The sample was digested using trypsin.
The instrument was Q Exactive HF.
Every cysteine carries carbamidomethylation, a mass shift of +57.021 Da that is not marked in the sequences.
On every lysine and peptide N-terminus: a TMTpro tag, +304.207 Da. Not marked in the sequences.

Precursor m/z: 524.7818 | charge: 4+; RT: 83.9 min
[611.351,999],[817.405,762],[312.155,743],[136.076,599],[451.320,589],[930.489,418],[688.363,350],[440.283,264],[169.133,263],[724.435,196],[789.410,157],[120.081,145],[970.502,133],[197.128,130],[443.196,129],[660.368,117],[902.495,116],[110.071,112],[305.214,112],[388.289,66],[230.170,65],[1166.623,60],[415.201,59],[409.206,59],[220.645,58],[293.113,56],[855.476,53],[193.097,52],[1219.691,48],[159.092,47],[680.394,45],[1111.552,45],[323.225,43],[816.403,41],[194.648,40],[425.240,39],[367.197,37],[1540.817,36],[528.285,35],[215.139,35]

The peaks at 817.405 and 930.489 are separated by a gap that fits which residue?
The step is 113.084; leucine or isoleucine (L/I) has residue mass 113.084 and matches it.

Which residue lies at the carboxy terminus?
Lysine (K).

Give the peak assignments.
- 451.32: y1 +K
- 611.35: y2 +C
- 724.44: y3 +L
- 855.48: y4 +M
- 970.50: y5 +D
- 1166.62: y7 +PV
- 688.36: b3 +YGY
- 817.41: b4 +E
- 930.49: b5 +I
- 440.28: a1
- 660.37: a3
- 789.41: a4
- 902.50: a5
- 169.13: internal-PV-CO
- 197.13: internal-PV
- 293.11: internal-YE
- 312.16: internal-PVD
- 425.24: internal-IPVD
- 443.20: internal-PVDM
- 136.08: Y immonium
- 305.21: whole tag

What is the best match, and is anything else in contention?
YGYEIPVDMLCK, almost certain, 99%

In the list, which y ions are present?
y1, y2, y3, y4, y5 and y7.

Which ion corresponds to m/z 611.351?
m/z 611.351 is due to y2, that is, the last 2 residues (CK), charge 1+.

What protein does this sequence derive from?
Proteasome subunit alpha type-6 (Psma6, P60901), residues 105 to 116.